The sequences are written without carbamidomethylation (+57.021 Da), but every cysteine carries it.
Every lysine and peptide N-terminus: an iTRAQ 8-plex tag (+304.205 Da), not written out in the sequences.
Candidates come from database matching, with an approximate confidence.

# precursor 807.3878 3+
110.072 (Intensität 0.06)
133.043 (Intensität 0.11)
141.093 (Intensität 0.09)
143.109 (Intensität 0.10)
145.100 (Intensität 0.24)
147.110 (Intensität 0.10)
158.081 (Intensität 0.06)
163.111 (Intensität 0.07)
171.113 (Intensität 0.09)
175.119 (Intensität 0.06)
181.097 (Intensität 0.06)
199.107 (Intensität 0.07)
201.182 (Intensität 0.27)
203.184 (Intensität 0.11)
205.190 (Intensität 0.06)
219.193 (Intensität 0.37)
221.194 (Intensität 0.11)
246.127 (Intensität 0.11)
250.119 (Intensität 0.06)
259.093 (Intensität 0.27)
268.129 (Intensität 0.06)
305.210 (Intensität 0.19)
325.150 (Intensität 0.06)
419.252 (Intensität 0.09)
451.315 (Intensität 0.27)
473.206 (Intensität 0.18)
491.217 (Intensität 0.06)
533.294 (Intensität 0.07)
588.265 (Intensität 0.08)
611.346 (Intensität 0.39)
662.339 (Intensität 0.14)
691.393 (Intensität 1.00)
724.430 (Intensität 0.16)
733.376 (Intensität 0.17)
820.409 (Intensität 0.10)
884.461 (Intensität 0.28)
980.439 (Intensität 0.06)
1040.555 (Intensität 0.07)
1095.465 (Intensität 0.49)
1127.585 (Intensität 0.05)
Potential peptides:
1) NNEASCDPTSGVCLCK (0.99)
Molecular formula: C83[13C]14H162N28[15N]2O35S3
Monoisotopic mass: 2419.1391 Da
Bonds covered: 13 of 15
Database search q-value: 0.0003
Taxon: Penaeus vannamei
Neutral mass: 2419.142 Da
Stretches of unproven order: P8-T9, G11-V12
Assignments: 451.32 y1, 611.35 y2, 724.43 y3, 884.46 y4, 1040.56 y6, 1127.59 y7, 419.25 b1, 533.29 b2, 662.34 b3, 733.38 b4, 820.41 b5, 980.44 b6, 1095.47 b7, 133.04 imm(C(cam)), 305.21 cleaved tag

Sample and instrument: Taxon: Penaeus vannamei. Experimental condition: material: hepatopancreas; treatment: white spot syndrome virus infection; time: 12 h post infection. Enzyme used for proteolysis: trypsin. The instrument was Q Exactive HF.